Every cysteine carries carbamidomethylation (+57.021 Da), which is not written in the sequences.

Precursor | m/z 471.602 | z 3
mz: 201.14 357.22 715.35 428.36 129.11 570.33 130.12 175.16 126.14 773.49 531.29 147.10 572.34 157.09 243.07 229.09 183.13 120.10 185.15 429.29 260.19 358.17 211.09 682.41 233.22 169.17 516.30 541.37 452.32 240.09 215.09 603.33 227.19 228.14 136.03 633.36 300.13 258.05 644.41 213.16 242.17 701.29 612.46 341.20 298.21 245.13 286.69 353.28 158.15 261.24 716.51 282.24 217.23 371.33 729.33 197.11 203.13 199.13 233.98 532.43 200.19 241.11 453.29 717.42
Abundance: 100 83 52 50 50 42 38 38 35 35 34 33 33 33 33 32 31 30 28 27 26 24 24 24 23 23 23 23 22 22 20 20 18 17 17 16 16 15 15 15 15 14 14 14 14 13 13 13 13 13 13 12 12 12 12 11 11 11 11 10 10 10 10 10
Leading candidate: EKLVSDEALAPLK
Match probability: 99%
Calculated mass: 1411.7922 Da | Protein match: Lipocalin/cytosolic fatty-acid binding domain-containing protein (AB1Y20_011068, A0AB34IN92) | Location: 132-144 | Neutral mass: 1411.784 Da | Order taken from the database: E1-K2, L3-E7
Peak annotations: y1-18 at 129.11, y1 at 147.10, b2-18 at 240.09, y2-18 at 242.17, b2 at 258.05, y2 at 260.19, b3-18 at 353.28, y3 at 357.22, y3 M+1 at 358.17, y7^2 or b3 at 371.33, y4 at 428.36, b4-18 at 452.32, y5 at 541.37, y6 at 612.46

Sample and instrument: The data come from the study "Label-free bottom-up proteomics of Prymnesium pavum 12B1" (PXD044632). Derived from Prymnesium parvum. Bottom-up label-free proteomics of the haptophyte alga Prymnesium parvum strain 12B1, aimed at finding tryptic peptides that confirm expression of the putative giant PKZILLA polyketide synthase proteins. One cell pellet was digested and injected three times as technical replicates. The sample: strain: 12B1; material: lyophilized cell pellet; extract: tryptic peptides (urea/SDS lysate). Proteolytic enzyme: trypsin. Note that the data were acquired on Orbitrap Fusion with HCD fragmentation. The fragment scans are low resolution (about ±0.5 m/z).